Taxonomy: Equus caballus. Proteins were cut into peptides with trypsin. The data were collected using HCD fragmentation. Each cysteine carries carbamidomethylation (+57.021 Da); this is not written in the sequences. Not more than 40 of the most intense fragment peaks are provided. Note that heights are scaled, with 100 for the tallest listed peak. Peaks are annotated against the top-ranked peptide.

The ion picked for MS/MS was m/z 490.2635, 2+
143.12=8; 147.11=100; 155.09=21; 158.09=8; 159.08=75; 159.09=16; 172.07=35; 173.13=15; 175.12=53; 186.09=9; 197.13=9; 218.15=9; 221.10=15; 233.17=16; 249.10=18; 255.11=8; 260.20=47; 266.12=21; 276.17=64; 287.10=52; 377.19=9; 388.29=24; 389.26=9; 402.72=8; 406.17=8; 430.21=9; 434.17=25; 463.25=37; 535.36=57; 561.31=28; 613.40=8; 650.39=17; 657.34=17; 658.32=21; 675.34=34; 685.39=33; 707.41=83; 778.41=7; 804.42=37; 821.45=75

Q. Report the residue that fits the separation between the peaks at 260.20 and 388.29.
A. A residue mass of 128.09, that of lysine (K), matches the observed gap of 128.09.

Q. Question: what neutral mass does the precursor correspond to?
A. In daltons, 978.512, from (m/z − 1.00728) × 2.

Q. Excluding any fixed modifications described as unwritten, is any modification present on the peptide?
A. None to report.

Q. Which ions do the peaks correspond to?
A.
| m/z | ion |
|---|---|
| 147.11 | y1 |
| 158.09 | AN-CO internal |
| 159.08 | b2 |
| 172.07 | NG internal |
| 186.09 | AN internal |
| 255.11 | b3-H2O |
| 260.20 | y2 |
| 276.17 | FK internal |
| 287.10 | NGD internal |
| 388.29 | y3 |
| 389.26 | FKI internal |
| 402.72 | y7-NH3(2+) |
| 434.17 | NGDF internal |
| 535.36 | y4 |
| 650.39 | y5 |
| 707.41 | y6 |
| 804.42 | y7-NH3 |
| 821.45 | y7 |

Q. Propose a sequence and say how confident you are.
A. SANGDFKIK
Reliability: confident, 99%

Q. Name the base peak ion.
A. What appears at m/z 147.11 is y1, namely the last residue (K), charge 1+.

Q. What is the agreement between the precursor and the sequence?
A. Calc. m/z 490.2640, error -1.0 ppm.

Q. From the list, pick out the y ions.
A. y1, y2, y3, y4, y5, y6 and y7.